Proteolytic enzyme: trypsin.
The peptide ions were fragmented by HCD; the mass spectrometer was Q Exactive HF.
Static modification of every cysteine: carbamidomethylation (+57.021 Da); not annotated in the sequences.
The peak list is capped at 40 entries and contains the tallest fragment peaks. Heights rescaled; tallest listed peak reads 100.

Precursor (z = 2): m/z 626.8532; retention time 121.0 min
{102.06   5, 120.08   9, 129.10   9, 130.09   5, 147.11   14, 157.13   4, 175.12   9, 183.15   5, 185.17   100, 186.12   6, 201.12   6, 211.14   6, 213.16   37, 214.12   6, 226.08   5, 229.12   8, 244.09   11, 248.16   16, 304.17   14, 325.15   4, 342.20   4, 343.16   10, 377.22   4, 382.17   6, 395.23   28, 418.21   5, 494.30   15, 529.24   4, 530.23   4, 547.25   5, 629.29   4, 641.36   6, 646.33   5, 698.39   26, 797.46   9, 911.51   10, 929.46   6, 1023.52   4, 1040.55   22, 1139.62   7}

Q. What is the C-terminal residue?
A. K, lysine.

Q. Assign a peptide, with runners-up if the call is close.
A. IVENVGFVFTK [secure, 99%]

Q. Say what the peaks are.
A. imm E 102.06, imm F 120.08, y1-H2O 129.10, y1-NH3 130.09, y1 147.11, a2 185.17, int NV-CO 186.12, int VE-CO 201.12, b2 213.16, int NV 214.12, int EN-H2O 226.08, int VE 229.12, int EN 244.09, y2 248.16, int VGF 304.17, int VEN-H2O 325.15, b3 342.20, int VEN 343.16, y3-H2O 377.22, y3 395.23, int NVGF 418.21, y4 494.30, y5 641.36, y6 698.39, y7 797.46, y8 911.51, y9-NH3 1023.52, y9 1040.55, y10 1139.62

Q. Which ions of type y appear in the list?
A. y1, y2, y3, y4, y5, y6, y7, y8, y9 and y10.

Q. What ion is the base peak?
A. Ion a2 is the peak at m/z 185.17: the first 2 residues (IV), charge 1+, minus CO.

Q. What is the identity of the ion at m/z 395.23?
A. m/z 395.23 is labelled y3, which refers to the last 3 residues (FTK), charge 1+.